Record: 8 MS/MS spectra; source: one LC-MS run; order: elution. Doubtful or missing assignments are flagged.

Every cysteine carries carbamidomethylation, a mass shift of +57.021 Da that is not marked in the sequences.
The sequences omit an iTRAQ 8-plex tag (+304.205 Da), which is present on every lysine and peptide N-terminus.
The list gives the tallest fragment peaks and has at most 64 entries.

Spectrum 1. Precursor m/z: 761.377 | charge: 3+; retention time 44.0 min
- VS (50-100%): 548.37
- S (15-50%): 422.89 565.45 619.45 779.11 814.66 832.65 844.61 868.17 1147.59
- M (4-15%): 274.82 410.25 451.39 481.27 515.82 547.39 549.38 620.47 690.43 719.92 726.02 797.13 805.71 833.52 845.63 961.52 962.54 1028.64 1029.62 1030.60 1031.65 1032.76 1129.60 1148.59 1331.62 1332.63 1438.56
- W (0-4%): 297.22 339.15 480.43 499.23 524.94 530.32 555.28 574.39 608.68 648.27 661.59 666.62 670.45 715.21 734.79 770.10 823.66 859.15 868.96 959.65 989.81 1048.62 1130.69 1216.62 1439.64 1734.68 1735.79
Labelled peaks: no assignments
Sequence: unidentified
Measured neutral mass: 2281.109 Da

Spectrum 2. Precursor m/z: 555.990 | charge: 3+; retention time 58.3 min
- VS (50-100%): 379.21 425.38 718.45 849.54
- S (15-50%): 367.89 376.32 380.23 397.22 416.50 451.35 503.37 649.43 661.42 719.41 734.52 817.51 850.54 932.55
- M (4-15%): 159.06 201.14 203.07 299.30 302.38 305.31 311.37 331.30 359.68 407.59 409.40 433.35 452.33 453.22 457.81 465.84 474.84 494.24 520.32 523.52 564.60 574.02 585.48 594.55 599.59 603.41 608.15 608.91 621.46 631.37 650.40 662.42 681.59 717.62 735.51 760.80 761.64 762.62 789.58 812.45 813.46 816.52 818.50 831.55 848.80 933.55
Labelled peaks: y(3)++ (311.37), y(4)++ (367.89), b(1) (376.32), b(6)++ (409.40), y(5)-H2O++ (416.50), y(5)++ (425.38), b(2) (433.35), y(1) (451.35), y(1) isotope (452.33), b(7)-H2O++ (457.81), y(6)++ (474.84), y(7)++ or y(2)-NH3 (503.37), b(8)++ (523.52), b(9)++ (574.02), y(3)-H2O (603.41), y(3) (621.46), b(4) (661.42), b(4) isotope (662.42), b(5) (718.45), b(5) isotope (719.41), y(4) (734.52), y(4) isotope (735.51), b(6) (817.51), b(6) isotope (818.50), y(5)-H2O (831.55), y(5) (849.54), y(5) isotope (850.54), b(7) (932.55), b(7) isotope (933.55)
Sequence: AGDLGVDLTS[Dehydrated]K (50%); or AGDLGVDLT[Dehydrated]SK (40%)
Localization is not certain.
Measured neutral mass: 1664.948 Da

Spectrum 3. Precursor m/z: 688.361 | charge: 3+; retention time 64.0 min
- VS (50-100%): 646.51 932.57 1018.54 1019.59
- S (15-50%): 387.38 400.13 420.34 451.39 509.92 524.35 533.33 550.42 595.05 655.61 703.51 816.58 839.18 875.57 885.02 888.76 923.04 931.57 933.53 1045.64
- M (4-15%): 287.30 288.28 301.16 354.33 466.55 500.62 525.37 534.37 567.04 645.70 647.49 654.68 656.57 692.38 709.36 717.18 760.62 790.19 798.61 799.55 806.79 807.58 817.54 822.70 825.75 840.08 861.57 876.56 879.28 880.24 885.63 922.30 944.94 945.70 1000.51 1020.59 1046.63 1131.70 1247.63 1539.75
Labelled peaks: y(2) (288.28), y(3) (387.38), b(1) (420.34), y(7)++ (466.55), y(8)++ (509.92), y(4) (524.35), y(4) isotope (525.37), b(2) (533.33), b(2) isotope (534.37), b(9)++ (567.04), y(10)++ (595.05), b(3) (646.51), b(3) isotope (647.49), b(4) (703.51), y(13)++ (709.36), b(5) (760.62), y(6)-H2O (798.61), y(6) (816.58), y(6) isotope (817.54), y(15)++ (822.70), b(13)++ (839.18), b(6) (875.57), b(6) isotope (876.56), b(14)++ (888.76), y(7) (931.57), b(7) (932.57), b(7) isotope (933.53), b(15)++ (944.94), y(8)-H2O (1000.51), y(8) (1018.54), y(8) isotope (1019.59), b(8) (1045.64), b(8) isotope (1046.63), y(9) (1131.70), b(10) (1247.63), b(12) (1539.75)
Sequence: DILGGN[Deamidated]GISDEYHVIR (98%)
Modifications: deamidation on N6 | Monoisotopic mass: 2062.0638 Da | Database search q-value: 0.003 | Measured neutral mass: 2062.061 Da

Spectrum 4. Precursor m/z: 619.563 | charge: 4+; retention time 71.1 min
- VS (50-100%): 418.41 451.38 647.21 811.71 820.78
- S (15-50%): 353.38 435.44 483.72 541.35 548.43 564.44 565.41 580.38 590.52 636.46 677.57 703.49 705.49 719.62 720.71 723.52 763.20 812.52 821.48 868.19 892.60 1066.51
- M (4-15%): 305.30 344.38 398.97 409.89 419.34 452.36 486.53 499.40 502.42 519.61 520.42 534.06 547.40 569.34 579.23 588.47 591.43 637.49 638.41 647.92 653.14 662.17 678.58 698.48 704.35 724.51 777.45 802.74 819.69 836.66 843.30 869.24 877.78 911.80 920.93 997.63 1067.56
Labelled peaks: y(11)+++ (398.97), b(1) (418.41), b(1) isotope (419.34), y(9)++ (499.40), y(5) (569.34), b(2) (636.46), b(2) isotope (637.49), y(12)++ (662.17), y(6) (698.48), b(3)-H2O (705.49), y(13)++ (719.62), b(3) (723.52), b(3) isotope (724.51), y(14)++ (763.20), y(7) (811.71), y(7) isotope (812.52), y(15)++ (820.78), b(4) (836.66), y(17)++ (920.93), y(9) (997.63)
Sequence: LW[Dioxidation]SLDSDEPVADIEGHTVR (90%)
Modifications: dioxidation on W2 | Monoisotopic mass: 2474.2232 Da | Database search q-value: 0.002 | Measured neutral mass: 2474.223 Da

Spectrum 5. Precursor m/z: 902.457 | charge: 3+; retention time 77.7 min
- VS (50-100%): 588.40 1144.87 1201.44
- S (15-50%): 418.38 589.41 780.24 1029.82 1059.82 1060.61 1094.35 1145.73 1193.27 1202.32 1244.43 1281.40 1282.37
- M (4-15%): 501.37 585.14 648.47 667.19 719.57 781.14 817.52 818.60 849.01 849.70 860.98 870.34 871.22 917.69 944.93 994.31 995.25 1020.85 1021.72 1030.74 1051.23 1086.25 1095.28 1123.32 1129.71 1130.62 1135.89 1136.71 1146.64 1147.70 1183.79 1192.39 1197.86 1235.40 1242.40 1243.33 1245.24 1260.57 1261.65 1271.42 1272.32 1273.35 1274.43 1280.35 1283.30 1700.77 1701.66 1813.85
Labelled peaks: no assignments
Sequence: unidentified
Measured neutral mass: 2704.349 Da

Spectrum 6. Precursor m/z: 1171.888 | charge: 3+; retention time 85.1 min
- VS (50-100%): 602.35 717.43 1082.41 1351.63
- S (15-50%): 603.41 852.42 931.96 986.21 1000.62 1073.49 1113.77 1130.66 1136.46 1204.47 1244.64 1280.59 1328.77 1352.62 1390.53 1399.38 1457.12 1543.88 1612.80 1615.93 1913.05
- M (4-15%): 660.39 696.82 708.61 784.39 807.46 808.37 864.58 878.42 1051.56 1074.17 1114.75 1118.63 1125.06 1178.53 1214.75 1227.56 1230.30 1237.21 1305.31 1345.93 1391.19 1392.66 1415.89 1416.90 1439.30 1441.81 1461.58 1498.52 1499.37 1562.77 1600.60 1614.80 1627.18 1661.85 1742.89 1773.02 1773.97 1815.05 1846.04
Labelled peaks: y(5) (602.35), y(5) isotope (603.41), b(10)++ (708.61), y(6) (717.43), y(17)++ (986.21), b(6) (1000.62), y(9)-H2O or b(17)-H2O++ (1073.49), b(17)++ (1082.41), b(7) (1113.77), b(7) isotope (1114.75), b(8) (1214.75), b(9) (1328.77), y(11) (1351.63), y(11) isotope (1352.62), b(22)++ (1399.38), b(10) (1415.89), b(10) isotope (1416.90), b(23)++ (1457.12), b(11) (1543.88), y(13) (1612.80), b(12) (1614.80), b(14) (1773.02), b(14) isotope (1773.97)
Sequence: STFFNVLTNSQASAENFP[Oxidation]FCTIDPNESR (35%); or something else (65%)
Measured neutral mass: 3512.642 Da

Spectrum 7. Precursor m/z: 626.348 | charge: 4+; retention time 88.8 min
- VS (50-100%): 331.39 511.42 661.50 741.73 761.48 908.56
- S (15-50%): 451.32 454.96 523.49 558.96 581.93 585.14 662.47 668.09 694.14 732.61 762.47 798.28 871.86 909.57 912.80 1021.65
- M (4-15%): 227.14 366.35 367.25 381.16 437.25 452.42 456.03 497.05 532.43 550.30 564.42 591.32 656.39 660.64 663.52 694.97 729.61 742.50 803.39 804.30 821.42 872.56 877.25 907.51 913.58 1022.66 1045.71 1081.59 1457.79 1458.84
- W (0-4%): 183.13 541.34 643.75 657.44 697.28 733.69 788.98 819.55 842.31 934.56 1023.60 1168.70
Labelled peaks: y(3)++ (331.39), y(1) (451.32), y(1) isotope (452.42), b(5)++ (454.96), b(6)++ (511.42), y(7)++ (523.49), y(8)++ (558.96), y(2) (564.42), b(7)++ (585.14), y(3) (661.50), y(9)++ (668.09), b(8)++ (694.14), b(9)++ (729.61), y(4) (732.61), y(4) isotope (733.69), y(10)++ (741.73), b(4) (761.48), b(4) isotope (762.47), y(11)-H2O++ (788.98), y(11)++ (798.28), y(5) (819.55), y(12)++ (871.86), b(12)-H2O++ (877.25), b(5) (908.56), b(5) isotope (909.57), b(13)-H2O++ or y(13)-NH3++ (912.80), b(6) (1021.65), b(6) isotope (1022.66), y(7) (1045.71), b(7) (1168.70), b(9) (1457.79), b(9) isotope (1458.84)
Sequence: EDLVFIFW[Dioxidation]APESAPLK (90%)
Modifications: dioxidation on W8 | Monoisotopic mass: 2501.3667 Da | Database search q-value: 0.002 | Measured neutral mass: 2501.363 Da

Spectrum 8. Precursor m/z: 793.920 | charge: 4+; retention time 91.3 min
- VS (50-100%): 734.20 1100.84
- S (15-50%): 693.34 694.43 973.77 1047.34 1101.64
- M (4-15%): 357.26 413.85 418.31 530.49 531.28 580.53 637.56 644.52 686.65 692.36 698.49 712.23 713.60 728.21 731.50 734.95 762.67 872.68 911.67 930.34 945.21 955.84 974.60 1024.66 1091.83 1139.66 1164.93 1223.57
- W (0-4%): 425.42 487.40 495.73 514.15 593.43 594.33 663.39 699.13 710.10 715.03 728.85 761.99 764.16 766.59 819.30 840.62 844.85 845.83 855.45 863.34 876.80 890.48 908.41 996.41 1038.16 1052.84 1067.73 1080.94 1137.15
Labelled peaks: b(1) (418.31), b(2) (531.28), b(3) (644.52), b(4)-H2O (713.60), b(4) (731.50), y(18)+++ (734.20), y(14)++ (872.68), b(6) (973.77), b(6) isotope (974.60), y(18)++ (1100.84)
Sequence: LILSLEPDEDPLCM[Dioxidation]LLLIDHM[Oxidation]ALR (20%); or LILSLEPDEDP[Oxidation]LCM[Dioxidation]LLLIDHMALR (20%); or something else (60%)
Localization is not certain.
Measured neutral mass: 3171.651 Da

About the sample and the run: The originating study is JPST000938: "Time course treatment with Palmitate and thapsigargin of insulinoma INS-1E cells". This one is from Rattus rattus. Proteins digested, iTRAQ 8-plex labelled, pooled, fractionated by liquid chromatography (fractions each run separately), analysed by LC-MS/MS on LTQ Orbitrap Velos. Sample details: material: INS-1E insulinoma cells; strain: INS-1E. Digested with trypsin. How were the spectra acquired? On LTQ Orbitrap Velos, using CID. Expect fragment mass errors of up to 0.5 m/z.